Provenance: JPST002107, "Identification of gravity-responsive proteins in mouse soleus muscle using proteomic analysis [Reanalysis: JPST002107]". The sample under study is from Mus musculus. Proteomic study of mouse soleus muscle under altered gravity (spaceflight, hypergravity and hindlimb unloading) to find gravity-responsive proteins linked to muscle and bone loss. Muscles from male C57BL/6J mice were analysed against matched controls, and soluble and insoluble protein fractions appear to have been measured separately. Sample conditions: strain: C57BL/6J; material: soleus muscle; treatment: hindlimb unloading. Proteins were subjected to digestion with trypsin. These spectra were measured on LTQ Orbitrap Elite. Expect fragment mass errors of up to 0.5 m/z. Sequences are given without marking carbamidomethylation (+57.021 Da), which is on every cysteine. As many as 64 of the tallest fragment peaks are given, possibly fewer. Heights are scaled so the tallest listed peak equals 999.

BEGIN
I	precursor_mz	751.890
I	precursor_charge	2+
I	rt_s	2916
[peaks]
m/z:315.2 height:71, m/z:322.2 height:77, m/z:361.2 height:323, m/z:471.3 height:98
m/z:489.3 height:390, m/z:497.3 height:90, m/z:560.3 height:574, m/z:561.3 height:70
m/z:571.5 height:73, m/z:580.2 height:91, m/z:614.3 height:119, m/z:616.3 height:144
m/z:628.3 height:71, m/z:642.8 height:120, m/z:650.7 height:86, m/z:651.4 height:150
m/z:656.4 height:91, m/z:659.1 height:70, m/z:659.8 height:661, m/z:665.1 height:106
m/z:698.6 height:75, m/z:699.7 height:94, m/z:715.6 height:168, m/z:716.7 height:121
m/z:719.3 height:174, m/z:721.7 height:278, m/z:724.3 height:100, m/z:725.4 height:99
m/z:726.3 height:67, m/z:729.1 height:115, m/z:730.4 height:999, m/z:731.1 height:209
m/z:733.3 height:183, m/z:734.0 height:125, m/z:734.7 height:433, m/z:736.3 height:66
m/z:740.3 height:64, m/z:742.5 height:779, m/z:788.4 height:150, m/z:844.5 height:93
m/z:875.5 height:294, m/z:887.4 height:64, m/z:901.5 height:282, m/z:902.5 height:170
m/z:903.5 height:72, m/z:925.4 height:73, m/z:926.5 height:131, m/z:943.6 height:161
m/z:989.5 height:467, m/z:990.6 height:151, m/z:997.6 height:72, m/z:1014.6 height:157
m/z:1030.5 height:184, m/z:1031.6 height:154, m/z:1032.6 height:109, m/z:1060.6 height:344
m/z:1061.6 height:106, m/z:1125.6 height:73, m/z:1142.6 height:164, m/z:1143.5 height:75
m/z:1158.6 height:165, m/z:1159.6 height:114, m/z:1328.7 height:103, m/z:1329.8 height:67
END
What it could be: {"ALSK(carb)ANSEVAQWR": "high, 90%"}
Modified residues: carbamylation on K4 | Formula: C64H103N21O21 | Calculated monoisotopic mass: 1501.7637 Da | Backbone bonds with an ion: 11 of 12 | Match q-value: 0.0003 | Neutral mass: 1501.765 Da | Order taken from the database: A1-L2
Fragment assignments: 361.2 -> y2 | 489.3 -> y3 | 560.3 -> y4 | 788.4 -> y6 | 875.5 -> y7 | 989.5 -> y8 | 1060.6 -> y9 | 616.3 -> y10^2 | 659.8 -> y11^2 | 628.3 -> b6 | 844.5 -> b8 | 943.6 -> b9 | 1014.6 -> b10 | 1142.6 -> b11 | 1328.7 -> b12 | 665.1 -> b12^2 | 471.3 -> y3-H2O | 497.3 -> b5-NH3 | 925.4 -> b9-H2O | 926.5 -> b9-NH3 | 997.6 -> b10-NH3 | 1125.6 -> b11-NH3 | 742.5 -> precursor-H2O^2 | 561.3 -> y4 M+1 | 990.6 -> y8 M+1 | 1061.6 -> y9 M+1 | 1143.5 -> b11 M+1 | 1329.8 -> b12 M+1